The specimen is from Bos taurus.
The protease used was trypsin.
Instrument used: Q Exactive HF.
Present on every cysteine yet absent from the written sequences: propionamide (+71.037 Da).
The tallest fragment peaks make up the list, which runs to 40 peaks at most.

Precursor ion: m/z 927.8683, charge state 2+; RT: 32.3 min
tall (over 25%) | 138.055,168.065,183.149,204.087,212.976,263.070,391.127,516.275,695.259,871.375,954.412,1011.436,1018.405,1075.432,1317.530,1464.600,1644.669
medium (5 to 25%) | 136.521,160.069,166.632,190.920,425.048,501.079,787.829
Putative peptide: DM(+15.99)QFGGQGPPEEM(+15.99)EDR - probable, 90%
PTMs: oxidation on M2 and oxidation on M13
Elemental formula: C74H111N21O31S2
Precursor mass error: +1.3 ppm
Matched intensity: 48%
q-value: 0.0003
Protein: Podocalyxin (PODXL, F1MLI8)
Location: 390-405
Peaks accounted for:
ion	m/z
b2	263.070
b3	391.127
y5	695.259
y14-18^2	787.829
y8-64	954.412
y9-64	1011.436
y8	1018.405
y9	1075.432
y12	1317.530
y13	1464.600